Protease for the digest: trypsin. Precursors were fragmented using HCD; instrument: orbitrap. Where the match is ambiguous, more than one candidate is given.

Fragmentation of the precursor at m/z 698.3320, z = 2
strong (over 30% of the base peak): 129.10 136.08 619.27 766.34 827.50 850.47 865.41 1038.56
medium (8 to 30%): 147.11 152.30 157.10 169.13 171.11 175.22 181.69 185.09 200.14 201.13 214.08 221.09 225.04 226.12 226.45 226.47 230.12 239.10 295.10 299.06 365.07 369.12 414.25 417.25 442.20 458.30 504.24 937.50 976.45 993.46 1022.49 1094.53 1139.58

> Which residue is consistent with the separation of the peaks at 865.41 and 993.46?
Between the peaks lies a gap of 128.05, matching glutamine (Q), for which the residue mass is 128.06.

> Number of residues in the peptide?
Number of residues: 12.

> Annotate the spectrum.
129.10: y1-H2O, 147.11: y1, 171.11: b2, 504.24: y4, 619.27: y5, 766.34: y6, 865.41: y7, 976.45: y8-NH3, 993.46: y8, 1094.53: y9

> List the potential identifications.
LGMTQVFDENNK
ID confidence: confident

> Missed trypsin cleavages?
None were missed.

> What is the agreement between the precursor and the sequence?
The error is -0.4 ppm, given a calculated m/z of 698.3323.